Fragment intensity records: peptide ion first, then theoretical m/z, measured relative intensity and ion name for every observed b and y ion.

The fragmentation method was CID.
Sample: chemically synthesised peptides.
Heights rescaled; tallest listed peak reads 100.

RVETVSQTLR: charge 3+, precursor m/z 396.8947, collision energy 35
[
128.592 = 1 <b2 2+>
175.119 = 9 <y1>
195.129 = 3 <y3 2+>
243.637 = 6 <b4 2+>
256.177 = 2 <b2>
259.158 = 9 <y4 2+>
288.203 = 13 <y2>
293.171 = 82 <b5 2+>
302.674 = 100 <y5 2+>
336.687 = 48 <b6 2+>
352.208 = 4 <y6 2+>
385.219 = 67 <b3>
389.251 = 31 <y3>
402.732 = 1 <y7 2+>
451.241 = 16 <b8 2+>
467.254 = 1 <y8 2+>
486.267 = 36 <b4>
507.783 = 5 <b9 2+>
516.788 = 8 <y9 2+>
517.309 = 27 <y4>
585.336 = 93 <b5>
604.341 = 60 <y5>
672.367 = 5 <b6>
703.410 = 1 <y6>
800.426 = 1 <b7>
901.474 = 1 <b8>
]

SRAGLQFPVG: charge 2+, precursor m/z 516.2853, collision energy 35
[
175.108 = 1 <y2>
243.145 = 1 <b5 2+>
244.140 = 2 <b2>
272.160 = 47 <y3>
307.174 = 1 <b6 2+>
315.178 = 1 <b3>
372.199 = 2 <b4>
380.709 = 3 <b7 2+>
419.229 = 25 <y4>
429.235 = 48 <b8 2+>
478.769 = 100 <b9 2+>
485.283 = 7 <b5>
547.287 = 3 <y5>
613.342 = 30 <b6>
660.372 = 1 <y6>
717.393 = 1 <y7>
760.410 = 84 <b7>
788.430 = 4 <y8>
857.463 = 1 <b8>
944.531 = 1 <y9>
956.531 = 1 <b9>
]

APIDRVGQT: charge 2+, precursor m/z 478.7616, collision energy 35
[
169.097 = 8 <b2>
248.124 = 1 <y2>
277.158 = 3 <b5 2+>
282.181 = 5 <b3>
305.146 = 3 <y3>
326.692 = 3 <b6 2+>
338.175 = 1 <y6 2+>
355.203 = 1 <b7 2+>
397.208 = 11 <b4>
404.214 = 6 <y4>
419.233 = 40 <b8 2+>
443.243 = 100 <y8 2+>
553.309 = 14 <b5>
560.315 = 8 <y5>
652.378 = 20 <b6>
675.342 = 33 <y6>
709.399 = 7 <b7>
788.426 = 37 <y7>
837.458 = 9 <b8>
885.479 = 2 <y8>
]

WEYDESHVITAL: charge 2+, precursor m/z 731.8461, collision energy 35
[
304.187 = 26 <y3>
316.129 = 20 <b2>
327.203 = 1 <y6 2+>
417.271 = 7 <y4>
435.240 = 1 <y8 2+>
474.180 = 3 <b7 2+>
479.193 = 5 <b3>
516.339 = 3 <y5>
523.714 = 4 <b8 2+>
574.285 = 7 <y10 2+>
580.256 = 10 <b9 2+>
594.219 = 6 <b4>
630.780 = 42 <b10 2+>
638.806 = 4 <y11 2+>
653.398 = 4 <y6>
666.299 = 100 <b11 2+>
723.262 = 27 <b5>
740.430 = 4 <y7>
810.294 = 2 <b6>
869.473 = 4 <y8>
947.353 = 4 <b7>
984.500 = 9 <y9>
1046.421 = 16 <b8>
1147.563 = 39 <y10>
1159.505 = 85 <b9>
1260.553 = 25 <b10>
1276.606 = 2 <y11>
1331.590 = 5 <b11>
]

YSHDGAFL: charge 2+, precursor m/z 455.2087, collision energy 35
[
132.102 = 8 <y1>
251.103 = 1 <b2>
252.098 = 1 <b4 2+>
279.170 = 31 <y2>
316.127 = 1 <b6 2+>
330.161 = 1 <y6 2+>
350.207 = 1 <y3>
373.677 = 1 <y7 2+>
388.162 = 3 <b3>
389.661 = 27 <b7 2+>
407.229 = 1 <y4>
503.188 = 4 <b4>
522.256 = 1 <y5>
560.210 = 1 <b5>
631.247 = 36 <b6>
659.315 = 2 <y6>
746.347 = 2 <y7>
778.315 = 100 <b7>
]

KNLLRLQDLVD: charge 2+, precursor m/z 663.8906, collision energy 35
[
233.113 = 1 <y2>
243.145 = 1 <b2>
313.211 = 1 <b5 2+>
346.197 = 1 <y3>
356.229 = 1 <b3>
369.753 = 1 <b6 2+>
433.782 = 2 <b7 2+>
461.224 = 1 <y4>
469.313 = 2 <b4>
486.280 = 1 <y8 2+>
491.296 = 14 <b8 2+>
547.838 = 36 <b9 2+>
589.283 = 4 <y5>
597.372 = 100 <b10 2+>
599.843 = 1 <y10 2+>
625.414 = 5 <b5>
702.367 = 1 <y6>
738.498 = 4 <b6>
858.468 = 4 <y7>
866.557 = 8 <b7>
971.552 = 3 <y8>
981.584 = 8 <b8>
1084.636 = 4 <y9>
1094.668 = 3 <b9>
1193.736 = 1 <b10>
1198.679 = 11 <y10>
]

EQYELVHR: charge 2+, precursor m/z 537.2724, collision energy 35
[
175.119 = 19 <y1>
258.108 = 20 <b2>
312.178 = 72 <y2>
327.190 = 1 <y5 2+>
408.722 = 16 <y6 2+>
411.246 = 59 <y3>
421.172 = 6 <b3>
450.217 = 1 <b7 2+>
472.751 = 13 <y7 2+>
524.330 = 53 <y4>
550.214 = 3 <b4>
653.373 = 41 <y5>
663.298 = 9 <b5>
762.367 = 9 <b6>
816.436 = 100 <y6>
899.426 = 17 <b7>
944.495 = 1 <y7>
]